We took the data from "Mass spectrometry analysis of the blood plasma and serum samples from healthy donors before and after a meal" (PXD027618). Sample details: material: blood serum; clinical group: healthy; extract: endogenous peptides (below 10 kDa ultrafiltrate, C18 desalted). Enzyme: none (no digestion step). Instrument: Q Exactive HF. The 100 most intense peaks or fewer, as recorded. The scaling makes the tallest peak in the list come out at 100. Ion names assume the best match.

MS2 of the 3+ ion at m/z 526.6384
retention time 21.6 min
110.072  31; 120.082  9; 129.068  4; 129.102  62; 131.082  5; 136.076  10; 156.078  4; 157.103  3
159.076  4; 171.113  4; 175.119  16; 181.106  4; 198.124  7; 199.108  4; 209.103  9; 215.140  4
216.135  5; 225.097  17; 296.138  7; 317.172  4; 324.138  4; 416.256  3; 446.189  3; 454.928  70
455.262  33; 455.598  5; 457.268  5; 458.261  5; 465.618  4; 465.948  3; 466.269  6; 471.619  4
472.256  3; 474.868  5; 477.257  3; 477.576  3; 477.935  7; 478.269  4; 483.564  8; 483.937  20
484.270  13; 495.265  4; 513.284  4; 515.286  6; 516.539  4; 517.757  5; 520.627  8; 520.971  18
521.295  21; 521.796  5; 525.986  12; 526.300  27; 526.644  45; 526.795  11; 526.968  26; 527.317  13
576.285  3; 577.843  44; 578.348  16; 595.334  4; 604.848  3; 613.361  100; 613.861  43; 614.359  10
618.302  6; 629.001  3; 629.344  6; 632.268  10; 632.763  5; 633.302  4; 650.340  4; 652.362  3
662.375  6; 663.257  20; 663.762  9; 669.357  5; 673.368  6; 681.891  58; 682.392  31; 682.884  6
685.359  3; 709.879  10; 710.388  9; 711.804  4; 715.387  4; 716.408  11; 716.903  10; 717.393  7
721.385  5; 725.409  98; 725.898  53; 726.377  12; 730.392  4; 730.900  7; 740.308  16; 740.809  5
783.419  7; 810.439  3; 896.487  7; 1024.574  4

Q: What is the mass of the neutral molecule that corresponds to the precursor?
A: A neutral mass of 1576.893 Da follows from (m/z − 1.00728) × 3.

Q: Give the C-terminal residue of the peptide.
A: Residue: arginine (R).

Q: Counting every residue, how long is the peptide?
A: Residues: 13.

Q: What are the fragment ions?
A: 175.119 is y1+ | 416.256 is y3+ | 457.268 is y7++ | 521.295 is y8++ | 577.843 is y9++ | 613.361 is y10++ | 681.891 is y11++ | 454.928 is y11+++ | 725.409 is y12++ | 483.937 is y12+++ | 216.135 is b2+ | 783.419 is y6-NH3+ | 1024.574 is y8-NH3+ | 604.848 is y10-NH3++ | 673.368 is y11-NH3++ | 716.408 is y12-H2O++ | 198.124 is b2-H2O+ | 199.108 is b2-NH3+ | 495.265 is b9-NH3++ | 520.627 is p-H2O+++ | 520.971 is p-NH3+++ | 209.103 is internal HA | 225.097 is internal SH | 296.138 is internal SHA | 110.072 is H immonium | 455.262 is y11+++ iso1 | 455.598 is y11+++ iso2 | 484.270 is y12+++ iso1 | 521.796 is y8++ iso1 | 578.348 is y9++ iso1 | 613.861 is y10++ iso1 | 614.359 is y10++ iso2 | 682.392 is y11++ iso1

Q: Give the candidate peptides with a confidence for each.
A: KSHALQLNNRQIR (confident)